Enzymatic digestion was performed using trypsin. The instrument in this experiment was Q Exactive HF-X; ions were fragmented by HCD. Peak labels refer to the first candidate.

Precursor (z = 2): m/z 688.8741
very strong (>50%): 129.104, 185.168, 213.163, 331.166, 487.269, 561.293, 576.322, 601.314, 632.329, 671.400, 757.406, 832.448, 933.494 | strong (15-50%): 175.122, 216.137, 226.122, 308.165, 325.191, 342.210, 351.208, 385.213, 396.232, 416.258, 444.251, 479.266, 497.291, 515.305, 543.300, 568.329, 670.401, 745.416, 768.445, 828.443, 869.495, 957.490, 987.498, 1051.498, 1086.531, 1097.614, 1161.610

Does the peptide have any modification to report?
Yep: oxidation on M11.

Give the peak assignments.
175.122: y1+
216.137: b2+
331.166: b3+
416.258: a4+
444.251: b4+
497.291: y5-CH4SO+
561.293: y5+
568.329: y6-CH4SO+
632.329: b6+
745.416: b7+
768.445: y8-CH4SO+
832.448: y8+
869.495: y9-CH4SO+
933.494: y9+
1097.614: y11-CH4SO+
1161.610: y11+

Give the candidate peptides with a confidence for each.
  SKDITSIAPAM[Oxidation]AR (prob. 0.99)

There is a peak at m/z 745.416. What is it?
At m/z 745.416 the ion is b7+, which denotes the first 7 residues (SKDITSI), charge 1+.

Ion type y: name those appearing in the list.
y1, y5, y8, y9 and y11.